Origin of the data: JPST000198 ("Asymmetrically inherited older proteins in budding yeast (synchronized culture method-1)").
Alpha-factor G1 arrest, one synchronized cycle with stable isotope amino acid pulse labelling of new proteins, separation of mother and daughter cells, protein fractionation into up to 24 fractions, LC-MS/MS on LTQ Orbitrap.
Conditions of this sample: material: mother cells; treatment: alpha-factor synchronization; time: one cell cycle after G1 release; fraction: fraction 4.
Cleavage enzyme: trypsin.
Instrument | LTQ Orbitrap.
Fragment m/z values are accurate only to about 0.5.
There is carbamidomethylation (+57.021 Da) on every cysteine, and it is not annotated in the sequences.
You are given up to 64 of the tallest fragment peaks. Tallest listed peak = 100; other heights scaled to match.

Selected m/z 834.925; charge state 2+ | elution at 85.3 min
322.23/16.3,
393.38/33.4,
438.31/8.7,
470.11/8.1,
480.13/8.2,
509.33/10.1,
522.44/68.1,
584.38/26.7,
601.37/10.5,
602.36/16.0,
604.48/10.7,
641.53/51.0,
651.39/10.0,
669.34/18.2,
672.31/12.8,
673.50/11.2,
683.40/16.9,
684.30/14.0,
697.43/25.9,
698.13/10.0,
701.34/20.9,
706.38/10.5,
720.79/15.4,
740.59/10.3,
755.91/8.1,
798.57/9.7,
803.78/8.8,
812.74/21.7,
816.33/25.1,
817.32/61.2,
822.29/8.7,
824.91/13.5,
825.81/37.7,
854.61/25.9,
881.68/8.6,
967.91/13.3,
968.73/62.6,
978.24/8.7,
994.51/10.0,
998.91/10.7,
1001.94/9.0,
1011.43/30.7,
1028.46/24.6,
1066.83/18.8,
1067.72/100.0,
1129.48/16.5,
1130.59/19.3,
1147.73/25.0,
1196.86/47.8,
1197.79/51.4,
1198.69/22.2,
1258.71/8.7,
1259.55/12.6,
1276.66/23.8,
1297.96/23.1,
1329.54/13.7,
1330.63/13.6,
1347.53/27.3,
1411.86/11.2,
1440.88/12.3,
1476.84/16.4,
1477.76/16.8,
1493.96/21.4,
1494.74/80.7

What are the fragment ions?
584.38 = b5-H2O+, 602.36 = b5+, 641.53 = y5+, 683.40 = b6-H2O+, 701.34 = b6+, 740.59 = y6+, 798.57 = b7-NH3+, 825.81 = prec-H2O++, 854.61 = y7+, 968.73 = y8+, 1028.46 = b9+, 1067.72 = y9+, 1196.86 = y10+, 1297.96 = y11+, 1411.86 = y12+

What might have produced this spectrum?
AWNTEVNNVLEAFR[+6.0201] [very high, 99%]

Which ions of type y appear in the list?
y5, y6, y7, y8, y9, y10, y11 and y12.